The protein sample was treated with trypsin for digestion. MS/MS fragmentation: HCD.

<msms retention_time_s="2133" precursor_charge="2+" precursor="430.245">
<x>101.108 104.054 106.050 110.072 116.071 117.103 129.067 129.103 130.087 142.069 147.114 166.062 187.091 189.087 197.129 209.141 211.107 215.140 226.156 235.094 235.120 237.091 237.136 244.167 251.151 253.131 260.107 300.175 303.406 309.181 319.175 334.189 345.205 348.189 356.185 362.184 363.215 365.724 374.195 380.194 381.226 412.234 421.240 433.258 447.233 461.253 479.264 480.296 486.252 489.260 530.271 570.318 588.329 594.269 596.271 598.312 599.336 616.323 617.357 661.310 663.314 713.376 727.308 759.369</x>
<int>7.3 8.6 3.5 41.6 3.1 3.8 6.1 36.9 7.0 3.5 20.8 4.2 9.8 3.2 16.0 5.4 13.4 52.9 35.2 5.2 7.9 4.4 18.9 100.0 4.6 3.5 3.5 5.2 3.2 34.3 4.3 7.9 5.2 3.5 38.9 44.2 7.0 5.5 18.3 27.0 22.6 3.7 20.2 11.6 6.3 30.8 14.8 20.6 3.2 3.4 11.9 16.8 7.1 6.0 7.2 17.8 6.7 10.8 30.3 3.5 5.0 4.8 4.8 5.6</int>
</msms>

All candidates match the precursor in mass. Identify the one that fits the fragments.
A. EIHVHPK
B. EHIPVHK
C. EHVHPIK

A: EIHVHPK. Counting the matched b and y ions gives 11 for A, 5 for B and 3 for C.

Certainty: 99%
Peak annotations: imm K at 101.108; imm H at 110.072; y1-H2O+ at 129.103; y1-NH3+ at 130.087; y1+ at 147.114; internal HV-CO at 209.141; a2+ at 215.140; y2-H2O+ at 226.156; internal HP at 235.120; internal HV at 237.136; y2+ at 244.167; internal IH at 251.151; y5++ at 309.181; internal VHP at 334.189; b6-H2O++ at 348.189; b3-H2O+ at 362.184; y3-H2O+ at 363.215; y6++ at 365.724; internal HVH at 374.195; b3+ at 380.194; y3+ at 381.226; p-H2O++ at 421.240; b4-H2O+ at 461.253; b4+ at 479.264; y4+ at 480.296; a5+ at 588.329; b5-H2O+ at 598.312; b5+ at 616.323; y5+ at 617.357; b6+ at 713.376